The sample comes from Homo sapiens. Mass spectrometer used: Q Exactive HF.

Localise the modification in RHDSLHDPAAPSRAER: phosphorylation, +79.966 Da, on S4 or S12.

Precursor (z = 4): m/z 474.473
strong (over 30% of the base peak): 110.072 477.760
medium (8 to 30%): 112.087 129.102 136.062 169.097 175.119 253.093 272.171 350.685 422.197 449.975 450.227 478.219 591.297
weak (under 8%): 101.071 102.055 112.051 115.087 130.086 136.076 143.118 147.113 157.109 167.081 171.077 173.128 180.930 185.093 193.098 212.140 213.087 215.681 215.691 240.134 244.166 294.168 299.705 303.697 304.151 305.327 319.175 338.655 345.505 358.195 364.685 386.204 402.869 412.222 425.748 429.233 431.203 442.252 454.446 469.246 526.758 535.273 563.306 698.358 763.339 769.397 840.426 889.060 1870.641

The position is S4, as in RHDS(ph)LHDPAAPSRAER. Modification at S4 explains y8^2+ at 429.233, y9^2+ at 477.760 and y10^2+ at 535.273; modification at S12 does not.

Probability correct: 99%
Peak labels:
| m/z | ion |
|---|---|
| 102.055 | immonium E |
| 110.072 | immonium H |
| 112.087 | immonium R-NH3 |
| 157.109 | y1-H2O |
| 167.081 | internal PS-H2O |
| 169.097 | internal PA |
| 175.119 | y1 |
| 185.093 | internal PS |
| 213.087 | internal DP |
| 240.134 | internal PAA |
| 253.093 | internal HD |
| 294.168 | b2 |
| 358.195 | y6^2+ |
| 364.685 | b6-H3PO4^2+ |
| 402.869 | y11^3+ |
| 422.197 | b7-H3PO4^2+ |
| 429.233 | y8^2+ |
| 449.975 | precursor-H3PO4^4+ |
| 450.227 | precursor-H3PO4^4+ isotope |
| 469.246 | y9-NH3^2+ |
| 477.760 | y9^2+ |
| 478.219 | b4-H3PO4 |
| 526.758 | y10-NH3^2+ |
| 535.273 | y10^2+ |
| 591.297 | b5-H3PO4 |
| 698.358 | y6-NH3 |
| 769.397 | y7-NH3 |
| 840.426 | y8-NH3 |